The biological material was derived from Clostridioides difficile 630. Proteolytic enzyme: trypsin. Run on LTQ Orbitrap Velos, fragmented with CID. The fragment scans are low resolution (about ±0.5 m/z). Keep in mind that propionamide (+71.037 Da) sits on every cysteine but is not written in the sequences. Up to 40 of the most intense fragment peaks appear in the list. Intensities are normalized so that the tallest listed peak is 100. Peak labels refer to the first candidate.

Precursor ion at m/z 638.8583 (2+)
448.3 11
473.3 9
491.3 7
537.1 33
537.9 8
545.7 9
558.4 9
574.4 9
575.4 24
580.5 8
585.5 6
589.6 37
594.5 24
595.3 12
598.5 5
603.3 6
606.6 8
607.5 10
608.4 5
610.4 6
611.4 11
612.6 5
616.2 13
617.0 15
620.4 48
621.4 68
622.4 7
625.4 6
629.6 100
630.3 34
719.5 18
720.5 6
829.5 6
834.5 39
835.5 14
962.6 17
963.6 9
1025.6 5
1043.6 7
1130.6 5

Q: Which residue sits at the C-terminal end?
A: K, that is, lysine.

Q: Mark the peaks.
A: prec-18^2 = 629.6, y8 = 834.5, y11^2 = 589.6, y7 = 719.5, y9 = 962.6, y8 13C = 835.5, y4 = 448.3, b5 = 558.4, y9 13C = 963.6, y11-18^2 = 580.5, b10 = 1043.6, y7 13C = 720.5, b8 = 829.5, b10-18 = 1025.6, b11 = 1130.6

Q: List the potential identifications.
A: VSQKDGTITLSK, 0.99

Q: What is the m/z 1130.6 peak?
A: The ion b11 accounts for m/z 1130.6: the first 11 residues (VSQKDGTITLS), charge 1+.

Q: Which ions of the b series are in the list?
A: b5, b8, b10 and b11.

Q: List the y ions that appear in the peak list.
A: y4, y7, y8, y9 and y11.